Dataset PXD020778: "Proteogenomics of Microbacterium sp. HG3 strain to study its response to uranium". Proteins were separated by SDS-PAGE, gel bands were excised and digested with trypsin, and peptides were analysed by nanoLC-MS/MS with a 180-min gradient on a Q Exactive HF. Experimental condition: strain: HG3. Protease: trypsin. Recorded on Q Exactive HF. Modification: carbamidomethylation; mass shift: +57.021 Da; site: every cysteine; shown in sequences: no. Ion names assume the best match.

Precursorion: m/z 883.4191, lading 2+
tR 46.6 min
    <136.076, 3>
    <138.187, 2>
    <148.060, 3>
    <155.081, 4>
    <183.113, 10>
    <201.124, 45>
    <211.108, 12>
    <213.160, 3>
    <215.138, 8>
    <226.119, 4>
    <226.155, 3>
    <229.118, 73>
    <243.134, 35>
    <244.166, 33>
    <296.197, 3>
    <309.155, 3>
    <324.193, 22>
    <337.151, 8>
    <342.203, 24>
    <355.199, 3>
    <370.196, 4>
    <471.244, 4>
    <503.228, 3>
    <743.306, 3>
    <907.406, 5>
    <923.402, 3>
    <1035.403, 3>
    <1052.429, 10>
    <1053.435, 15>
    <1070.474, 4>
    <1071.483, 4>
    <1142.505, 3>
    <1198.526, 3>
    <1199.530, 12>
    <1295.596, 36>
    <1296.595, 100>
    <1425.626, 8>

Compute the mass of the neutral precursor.
Multiplying (m/z − 1.00728) by 2 gives a neutral mass of 1764.824 Da.

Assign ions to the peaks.
| m/z | ion |
|---|---|
| 244.166 | y2 |
| 907.406 | y7 |
| 1070.474 | y8 |
| 1198.526 | y10 |
| 1295.596 | y11 |
| 229.118 | b2 |
| 342.203 | b3 |
| 471.244 | b4 |
| 226.155 | y2-18 |
| 355.199 | y3-18 |
| 1053.435 | y8-17 |
| 211.108 | b2-18 |
| 324.193 | b3-18 |
| 201.124 | a2 |
| 155.081 | internal PG |
| 213.160 | internal VL |
| 215.138 | internal LE-28 |
| 226.119 | internal PGA |
| 243.134 | internal LE |
| 503.228 | internal PGAYN |
| 136.076 | imm Y |
| 1071.483 | y8 iso1 |

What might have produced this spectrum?
#1 EVLEPGAYNEQYEPK (very strong)

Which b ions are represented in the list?
b2, b3 and b4.

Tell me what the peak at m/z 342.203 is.
m/z 342.203: b3, the first 3 residues (EVL), charge 1+.

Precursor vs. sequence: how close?
Error +1.7 ppm vs. calculated m/z 883.4176.